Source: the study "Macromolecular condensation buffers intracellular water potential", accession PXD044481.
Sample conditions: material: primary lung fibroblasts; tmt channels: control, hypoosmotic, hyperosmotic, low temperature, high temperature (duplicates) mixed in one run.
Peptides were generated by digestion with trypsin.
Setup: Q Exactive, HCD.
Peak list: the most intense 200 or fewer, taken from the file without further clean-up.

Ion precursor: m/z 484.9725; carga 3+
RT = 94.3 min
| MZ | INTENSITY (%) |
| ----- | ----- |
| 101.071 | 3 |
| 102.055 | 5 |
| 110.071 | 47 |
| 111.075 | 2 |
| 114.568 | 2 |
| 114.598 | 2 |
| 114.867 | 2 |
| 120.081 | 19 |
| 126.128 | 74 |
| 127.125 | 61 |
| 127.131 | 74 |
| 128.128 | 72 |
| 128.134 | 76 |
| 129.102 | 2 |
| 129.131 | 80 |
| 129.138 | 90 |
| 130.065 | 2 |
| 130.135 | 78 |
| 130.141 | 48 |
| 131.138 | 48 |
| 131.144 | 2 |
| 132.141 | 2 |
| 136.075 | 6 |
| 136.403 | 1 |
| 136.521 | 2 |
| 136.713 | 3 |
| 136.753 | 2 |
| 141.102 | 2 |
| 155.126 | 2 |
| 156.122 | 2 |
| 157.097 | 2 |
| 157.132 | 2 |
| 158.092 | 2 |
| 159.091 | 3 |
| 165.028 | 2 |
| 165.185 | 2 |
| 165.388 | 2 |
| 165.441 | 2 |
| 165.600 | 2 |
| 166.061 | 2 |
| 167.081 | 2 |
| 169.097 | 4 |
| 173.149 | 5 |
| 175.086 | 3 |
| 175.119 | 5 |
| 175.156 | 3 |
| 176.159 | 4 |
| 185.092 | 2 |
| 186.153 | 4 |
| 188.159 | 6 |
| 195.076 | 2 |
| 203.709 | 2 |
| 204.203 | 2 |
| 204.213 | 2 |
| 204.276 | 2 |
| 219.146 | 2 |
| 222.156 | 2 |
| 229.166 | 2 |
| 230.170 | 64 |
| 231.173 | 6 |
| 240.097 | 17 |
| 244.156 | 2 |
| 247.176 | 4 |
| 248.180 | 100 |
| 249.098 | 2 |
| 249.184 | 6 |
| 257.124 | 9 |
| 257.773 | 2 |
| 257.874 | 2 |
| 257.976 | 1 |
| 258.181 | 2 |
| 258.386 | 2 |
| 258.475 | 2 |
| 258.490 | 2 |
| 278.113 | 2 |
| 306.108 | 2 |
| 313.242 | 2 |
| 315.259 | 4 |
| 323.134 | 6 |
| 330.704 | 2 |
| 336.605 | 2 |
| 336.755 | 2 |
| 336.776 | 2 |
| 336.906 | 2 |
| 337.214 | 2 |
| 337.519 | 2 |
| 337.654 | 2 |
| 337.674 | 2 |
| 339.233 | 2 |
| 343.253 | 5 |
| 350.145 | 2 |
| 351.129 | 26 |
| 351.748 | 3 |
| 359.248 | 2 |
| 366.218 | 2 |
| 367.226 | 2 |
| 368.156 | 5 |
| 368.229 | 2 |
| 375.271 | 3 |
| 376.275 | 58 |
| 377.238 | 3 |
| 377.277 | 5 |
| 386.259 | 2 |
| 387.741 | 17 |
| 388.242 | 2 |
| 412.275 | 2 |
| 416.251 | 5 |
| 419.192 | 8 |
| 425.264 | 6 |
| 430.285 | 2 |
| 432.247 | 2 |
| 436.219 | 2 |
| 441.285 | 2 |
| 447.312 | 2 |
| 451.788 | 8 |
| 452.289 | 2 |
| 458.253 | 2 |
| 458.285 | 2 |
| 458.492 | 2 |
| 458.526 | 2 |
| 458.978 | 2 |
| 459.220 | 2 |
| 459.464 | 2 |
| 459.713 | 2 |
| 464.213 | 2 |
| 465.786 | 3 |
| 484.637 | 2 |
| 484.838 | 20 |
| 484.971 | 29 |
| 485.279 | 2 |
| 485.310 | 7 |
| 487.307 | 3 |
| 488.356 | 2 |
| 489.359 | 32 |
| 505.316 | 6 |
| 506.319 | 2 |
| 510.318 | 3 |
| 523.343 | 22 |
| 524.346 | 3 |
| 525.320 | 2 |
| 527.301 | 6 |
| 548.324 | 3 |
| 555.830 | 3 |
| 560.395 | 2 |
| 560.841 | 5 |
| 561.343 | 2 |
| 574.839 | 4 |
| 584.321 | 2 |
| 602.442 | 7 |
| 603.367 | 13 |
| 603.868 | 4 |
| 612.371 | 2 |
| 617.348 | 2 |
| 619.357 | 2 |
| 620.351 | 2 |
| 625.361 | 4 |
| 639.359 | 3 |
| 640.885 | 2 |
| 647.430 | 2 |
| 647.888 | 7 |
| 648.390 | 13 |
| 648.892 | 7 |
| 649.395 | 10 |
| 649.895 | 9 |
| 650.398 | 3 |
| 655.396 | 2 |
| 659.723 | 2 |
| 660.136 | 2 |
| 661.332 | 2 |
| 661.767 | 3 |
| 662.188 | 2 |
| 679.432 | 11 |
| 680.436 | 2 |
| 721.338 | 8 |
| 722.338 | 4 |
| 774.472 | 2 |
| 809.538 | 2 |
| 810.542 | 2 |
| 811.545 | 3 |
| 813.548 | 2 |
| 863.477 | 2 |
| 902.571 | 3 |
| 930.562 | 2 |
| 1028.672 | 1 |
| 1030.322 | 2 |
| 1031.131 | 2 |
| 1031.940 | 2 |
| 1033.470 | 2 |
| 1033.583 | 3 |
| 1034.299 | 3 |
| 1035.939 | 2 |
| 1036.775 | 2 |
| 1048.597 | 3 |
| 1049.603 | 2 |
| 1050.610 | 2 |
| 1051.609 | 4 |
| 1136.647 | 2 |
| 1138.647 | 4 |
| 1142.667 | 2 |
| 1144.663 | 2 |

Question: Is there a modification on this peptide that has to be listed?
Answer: Yes, report oxidation on M1, a TMT 6/10/11-plex tag on K4 and a TMT 6/10/11-plex tag on K8.

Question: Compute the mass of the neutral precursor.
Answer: Evaluating 3 × (m/z − 1.00728) gives 1451.896 Da.

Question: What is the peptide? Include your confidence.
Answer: M[Oxidation]IRK[TMT6plex]GVFK[TMT6plex]
Probability: 0.85
Next best: none close

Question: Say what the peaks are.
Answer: 376.275 [y1] | 523.343 [y2] | 679.432 [y4] | 774.472 [b4] | 387.741 [b4++] | 416.251 [b5++] | 930.562 [b6] | 465.786 [b6++] | 359.248 [y1-NH3] | 902.571 [a6] | 484.971 [precursor+++] | 120.081 [imm. F] | 126.128 [tag reporter] | 127.125 [tag reporter] | 127.131 [tag reporter] | 128.128 [tag reporter] | 128.134 [tag reporter] | 129.131 [tag reporter] | 129.138 [tag reporter] | 130.135 [tag reporter] | 130.141 [tag reporter] | 131.138 [tag reporter] | 131.144 [tag reporter] | 132.141 [tag reporter M+1] | 377.277 [y1 M+1] | 388.242 [b4++ M+1] | 485.310 [precursor+++ M+1] | 524.346 [y2 M+1] | 680.436 [y4 M+1]

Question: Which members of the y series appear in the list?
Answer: y1, y2 and y4.

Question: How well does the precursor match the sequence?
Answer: Taking 484.9757 as the calculated m/z, the error equals -6.6 ppm.